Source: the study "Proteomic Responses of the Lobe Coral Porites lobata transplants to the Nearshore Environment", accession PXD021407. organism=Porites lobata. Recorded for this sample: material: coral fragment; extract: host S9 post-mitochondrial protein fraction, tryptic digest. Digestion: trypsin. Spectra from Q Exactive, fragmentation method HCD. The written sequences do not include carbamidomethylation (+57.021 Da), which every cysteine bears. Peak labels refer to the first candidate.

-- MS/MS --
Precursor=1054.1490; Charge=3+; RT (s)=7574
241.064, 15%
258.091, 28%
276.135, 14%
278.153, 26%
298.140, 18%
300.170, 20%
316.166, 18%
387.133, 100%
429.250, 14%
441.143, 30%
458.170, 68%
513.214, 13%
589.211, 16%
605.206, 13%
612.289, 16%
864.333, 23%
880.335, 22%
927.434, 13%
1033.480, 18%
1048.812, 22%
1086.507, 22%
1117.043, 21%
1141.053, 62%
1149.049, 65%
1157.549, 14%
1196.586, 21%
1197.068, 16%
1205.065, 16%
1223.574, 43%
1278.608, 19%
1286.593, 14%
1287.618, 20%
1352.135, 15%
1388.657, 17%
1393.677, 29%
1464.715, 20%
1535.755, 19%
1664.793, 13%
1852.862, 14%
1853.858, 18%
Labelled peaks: {"y2": 278.153, "y9": 1086.507, "y10": 1223.574, "y10 2+": 612.289, "y12": 1393.677, "y13": 1464.715, "y14": 1535.755, "y15": 1664.793, "y17": 1852.862, "y21 2+": 1141.053, "y23 2+": 1278.608, "y24 2+": 1352.135, "b2": 258.091, "b3": 387.133, "b4": 458.170, "b5": 605.206, "b7": 880.335, "internal FQ": 276.135, "internal PEA": 298.140, "internal PAF": 316.166, "internal PAFL": 429.250, "y17 M+1": 1853.858}
Shortlist: {"CPEAM[Oxidation]FQPAFLGMEAAGIHETTYNSIMK": "high", "CPEAMFQPAFLGM[Oxidation]EAAGIHETTYNSIMK": "very low"}
Modified residues: oxidation on M5 | Formula: C138H210N34O43S4 | Theoretical neutral mass: 3159.4174 Da | Error: +2.5 ppm | Bonds covered: 13 of 27 | Measured neutral mass: 3159.425 Da